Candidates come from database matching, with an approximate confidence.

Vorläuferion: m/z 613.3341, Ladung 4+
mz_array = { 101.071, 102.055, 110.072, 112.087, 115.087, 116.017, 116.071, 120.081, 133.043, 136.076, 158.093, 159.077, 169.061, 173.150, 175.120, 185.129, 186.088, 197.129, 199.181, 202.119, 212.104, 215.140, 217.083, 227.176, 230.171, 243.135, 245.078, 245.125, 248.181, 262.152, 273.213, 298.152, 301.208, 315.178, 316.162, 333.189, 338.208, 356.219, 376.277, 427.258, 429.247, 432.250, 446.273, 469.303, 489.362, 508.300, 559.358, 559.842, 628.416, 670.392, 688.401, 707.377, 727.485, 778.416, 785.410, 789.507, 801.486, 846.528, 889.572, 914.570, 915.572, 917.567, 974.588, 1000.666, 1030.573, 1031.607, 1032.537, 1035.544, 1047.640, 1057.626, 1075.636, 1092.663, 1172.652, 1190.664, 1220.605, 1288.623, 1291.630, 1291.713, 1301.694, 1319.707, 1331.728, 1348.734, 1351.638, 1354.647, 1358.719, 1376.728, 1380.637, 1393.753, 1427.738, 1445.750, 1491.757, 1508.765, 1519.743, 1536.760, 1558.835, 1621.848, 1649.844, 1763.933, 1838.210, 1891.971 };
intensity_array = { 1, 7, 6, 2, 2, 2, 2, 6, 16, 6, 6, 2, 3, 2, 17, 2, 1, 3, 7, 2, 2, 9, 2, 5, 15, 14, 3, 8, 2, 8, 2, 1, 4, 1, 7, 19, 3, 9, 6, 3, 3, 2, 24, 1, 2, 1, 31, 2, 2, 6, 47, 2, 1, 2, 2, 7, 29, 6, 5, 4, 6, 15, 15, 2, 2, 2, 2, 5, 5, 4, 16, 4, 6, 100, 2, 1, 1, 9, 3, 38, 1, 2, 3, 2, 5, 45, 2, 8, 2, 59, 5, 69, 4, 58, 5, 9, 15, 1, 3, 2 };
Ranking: {"[TMT6plex]-AMK[TMT6plex]GAGTDEGC[Carbamidomethyl]LIEILASR": "99%"}
Mods: a TMT 6/10/11-plex tag on the N-terminus, a TMT 6/10/11-plex tag on K3 and carbamidomethylation on C11
Calculated monoisotopic mass: 2449.3075 Da
Precursor error: -0.1 ppm
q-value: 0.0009
Marked peaks: 175.12 = y(1); 262.15 = y(2); 333.19 = y(3); 446.27 = y(4); 559.36 = y(5); 688.40 = y(6); 801.49 = y(7); 914.57 = y(8); 301.21 = b(1); 432.25 = b(2); 789.51 = b(3); 846.53 = b(4); 917.57 = b(5); 974.59 = b(6); 1075.64 = b(7); 1190.66 = b(8); 1319.71 = b(9); 1376.73 = b(10); 1536.76 = b(11); 1649.84 = b(12); 1891.97 = b(14); 158.09 = y(1)-NH3; 245.13 = y(2)-NH3; 315.18 = y(3)-H2O; 316.16 = y(3)-NH3; 429.25 = y(4)-NH3; 670.39 = y(6)-H2O; 1057.63 = b(7)-H2O; 1172.65 = b(8)-H2O; 1301.69 = b(9)-H2O; 1358.72 = b(10)-H2O; 1519.74 = b(11)-NH3; 273.21 = a(1); 889.57 = a(5); 1047.64 = a(7); 1291.71 = a(9); 1348.73 = a(10); 1508.77 = a(11); 1621.85 = a(12); 159.08 = GT internal; 185.13 = LA internal; 186.09 = GAG internal; 199.18 = LI-CO internal; 215.14 = IE-CO internal; 217.08 = TD internal; 227.18 = LI internal; 243.14 = IE internal; 245.08 = DE internal; 338.21 = LIE-H2O internal; 356.22 = LIE internal; 427.26 = EILA internal; 469.30 = LIEI internal; 102.06 = imm(E); 112.09 = imm(R-NH3); 133.04 = imm(C(cam)); 230.17 = cleaved tag

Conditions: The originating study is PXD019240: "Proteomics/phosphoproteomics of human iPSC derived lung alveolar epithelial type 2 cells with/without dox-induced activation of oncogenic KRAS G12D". The specimen is from Homo sapiens. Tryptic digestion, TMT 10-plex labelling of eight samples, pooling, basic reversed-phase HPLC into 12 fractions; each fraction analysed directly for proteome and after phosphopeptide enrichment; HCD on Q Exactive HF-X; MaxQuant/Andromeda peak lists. Conditions of this sample: strain: iPSC line with NKX2-1 GFP and SFTPC tdTomato reporters; material: iPSC-derived alveolar epithelial type 2 cells; genotype: doxycycline-inducible KRAS G12D in AAVS1; extract: whole proteome; tmt mix: doxycycline vs vehicle. The proteins had been digested by trypsin. The instrument in this experiment was Q Exactive HF-X. Processing: isotope clusters collapsed and converted to charge 1; other peaks left as measured.